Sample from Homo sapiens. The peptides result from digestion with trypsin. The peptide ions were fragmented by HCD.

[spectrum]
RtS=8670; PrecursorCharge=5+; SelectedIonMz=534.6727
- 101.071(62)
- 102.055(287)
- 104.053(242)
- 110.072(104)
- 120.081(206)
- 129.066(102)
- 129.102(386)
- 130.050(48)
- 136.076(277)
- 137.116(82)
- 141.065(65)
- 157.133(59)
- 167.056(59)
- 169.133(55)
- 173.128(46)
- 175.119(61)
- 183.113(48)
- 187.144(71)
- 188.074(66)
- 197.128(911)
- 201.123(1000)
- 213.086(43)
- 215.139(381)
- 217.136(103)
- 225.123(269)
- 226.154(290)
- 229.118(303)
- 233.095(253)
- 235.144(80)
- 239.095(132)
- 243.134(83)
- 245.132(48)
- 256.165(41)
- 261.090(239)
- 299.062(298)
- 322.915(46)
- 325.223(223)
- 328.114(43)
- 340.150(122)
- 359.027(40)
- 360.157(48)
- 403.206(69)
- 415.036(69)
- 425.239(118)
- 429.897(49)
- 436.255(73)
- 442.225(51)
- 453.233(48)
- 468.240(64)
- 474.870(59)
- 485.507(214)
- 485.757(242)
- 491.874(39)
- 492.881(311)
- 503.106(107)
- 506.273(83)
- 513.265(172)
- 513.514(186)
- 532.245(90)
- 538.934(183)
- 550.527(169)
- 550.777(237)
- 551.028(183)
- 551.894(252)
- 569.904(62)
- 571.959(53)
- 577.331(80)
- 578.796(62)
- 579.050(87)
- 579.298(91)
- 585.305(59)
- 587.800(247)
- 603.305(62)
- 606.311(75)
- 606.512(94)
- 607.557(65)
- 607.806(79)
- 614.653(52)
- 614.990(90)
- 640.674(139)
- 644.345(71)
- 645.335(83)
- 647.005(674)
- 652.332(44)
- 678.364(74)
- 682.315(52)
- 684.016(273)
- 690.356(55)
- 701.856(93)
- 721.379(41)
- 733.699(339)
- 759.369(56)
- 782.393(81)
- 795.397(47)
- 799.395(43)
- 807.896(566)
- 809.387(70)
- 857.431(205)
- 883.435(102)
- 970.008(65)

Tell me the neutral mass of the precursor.
Neutral mass = 5 × (m/z − 1.00728) = 2668.327 Da.

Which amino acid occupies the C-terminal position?
Arginine, R.

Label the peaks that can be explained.
y1 +R = 175.12; y3 +NN = 403.21; y4 +E = 532.25; y5 +L = 645.34; y6 +H = 782.39; y7 +T = 883.44; y7²⁺ = 442.23; y8²⁺ +K = 506.27; y9²⁺ +Y = 587.80; y10²⁺ +I = 644.35; y10³⁺ = 429.90; y11²⁺ +D = 701.86; y11³⁺ = 468.24; y12²⁺ +D = 759.37; y13²⁺ +P = 807.90; y13³⁺ = 538.93; y14²⁺ +V = 857.43; y14³⁺ = 571.96; y15³⁺ +K = 614.65; y16²⁺ +P = 970.01; y16³⁺ = 647.01; y18³⁺ +ME = 733.70; b2 +EL = 243.13; y9-H2O²⁺ = 578.80; y9-NH3²⁺ = 579.30; y13-NH3²⁺ = 799.40; b2-H2O = 225.12; b3-H2O = 340.15; b4-H2O = 453.23; a1 = 102.06; a2 = 215.14; int(PKV) = 325.22; int(PDD) = 328.11; int(DIM) = 360.16; int(PKVPDD) = 652.33; imm M = 104.05; imm H = 110.07; imm Y = 136.08; y15³⁺ M+1 = 614.99

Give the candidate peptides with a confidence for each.
ELDIMEPKVPDDIYKTHLENNR - 99%

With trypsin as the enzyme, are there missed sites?
Yes, 2: after K8 and K15.

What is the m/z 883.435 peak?
m/z 883.435 is labelled y7, which refers to the last 7 residues (THLENNR), charge 1+.

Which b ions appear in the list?
b2.